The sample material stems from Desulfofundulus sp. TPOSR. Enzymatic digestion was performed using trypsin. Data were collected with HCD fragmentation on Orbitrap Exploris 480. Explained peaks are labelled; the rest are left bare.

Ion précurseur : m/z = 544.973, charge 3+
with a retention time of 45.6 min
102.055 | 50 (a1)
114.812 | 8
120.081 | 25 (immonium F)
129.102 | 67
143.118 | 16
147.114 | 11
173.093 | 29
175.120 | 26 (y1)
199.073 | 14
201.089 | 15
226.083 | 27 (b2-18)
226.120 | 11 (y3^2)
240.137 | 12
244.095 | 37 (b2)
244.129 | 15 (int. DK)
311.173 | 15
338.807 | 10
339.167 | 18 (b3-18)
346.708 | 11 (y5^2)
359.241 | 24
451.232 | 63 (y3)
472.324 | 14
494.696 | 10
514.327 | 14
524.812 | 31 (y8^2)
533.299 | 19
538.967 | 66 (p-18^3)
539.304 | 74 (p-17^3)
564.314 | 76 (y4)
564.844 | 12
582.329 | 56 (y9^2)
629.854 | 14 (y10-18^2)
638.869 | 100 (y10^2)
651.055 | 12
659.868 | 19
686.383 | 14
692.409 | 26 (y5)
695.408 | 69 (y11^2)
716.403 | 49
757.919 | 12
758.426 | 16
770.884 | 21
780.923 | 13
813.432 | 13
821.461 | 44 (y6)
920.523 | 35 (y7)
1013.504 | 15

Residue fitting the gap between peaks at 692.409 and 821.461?
The spacing comes out at 129.052. That corresponds to glutamate (E), residue mass 129.043.

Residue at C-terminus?
Arginine (R)

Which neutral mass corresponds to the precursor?
From (m/z − 1.00728) × 3 we get 1631.897 Da.

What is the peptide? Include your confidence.
1. ENLLDKVEKLFER (99%)